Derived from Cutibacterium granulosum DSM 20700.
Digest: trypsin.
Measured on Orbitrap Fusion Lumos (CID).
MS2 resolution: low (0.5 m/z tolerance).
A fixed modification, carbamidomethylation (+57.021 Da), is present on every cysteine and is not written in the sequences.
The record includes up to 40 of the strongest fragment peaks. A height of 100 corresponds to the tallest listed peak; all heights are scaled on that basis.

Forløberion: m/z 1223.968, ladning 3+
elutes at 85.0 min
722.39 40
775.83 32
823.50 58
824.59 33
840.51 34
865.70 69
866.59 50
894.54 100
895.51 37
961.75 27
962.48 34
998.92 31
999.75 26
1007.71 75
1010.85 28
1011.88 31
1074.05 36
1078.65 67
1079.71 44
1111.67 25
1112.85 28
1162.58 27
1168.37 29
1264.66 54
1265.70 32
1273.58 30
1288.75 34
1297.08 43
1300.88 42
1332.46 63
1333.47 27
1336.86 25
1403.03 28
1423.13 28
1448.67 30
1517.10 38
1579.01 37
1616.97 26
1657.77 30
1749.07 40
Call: N[+0.9840]ARPIVVDATVYHNAGAGDVAELAWAIATGVEYVR
Est. probability: 50%
Other possibilities: NARPIVVDATVYHN[+0.9840]AGAGDVAELAWAIATGVEYVR 20%; something else 30%
The peaks do not settle the modification site.
Observed mass: 3668.882 Da
Assigned peaks under the best match:
722.39 40 y6
775.83 32 unassigned
823.50 58 y7
824.59 33 y7 iso1
840.51 34 b16^2
865.70 69 unassigned
866.59 50 unassigned
894.54 100 y8
895.51 37 y8 iso1
961.75 27 b19^2
962.48 34 unassigned
998.92 31 unassigned
999.75 26 unassigned
1007.71 75 y9
1010.85 28 unassigned
1011.88 31 b20^2
1074.05 36 unassigned
1078.65 67 y10
1079.71 44 y10 iso1
1111.67 25 b22^2
1112.85 28 unassigned
1162.58 27 unassigned
1168.37 29 b23^2
1264.66 54 y11
1265.70 32 y11 iso1
1273.58 30 unassigned
1288.75 34 unassigned
1297.08 43 b25^2
1300.88 42 b12
1332.46 63 b26^2
1333.47 27 unassigned
1336.86 25 unassigned
1403.03 28 y27^2
1423.13 28 unassigned
1448.67 30 y13
1517.10 38 unassigned
1579.01 37 unassigned
1616.97 26 unassigned
1657.77 30 unassigned
1749.07 40 unassigned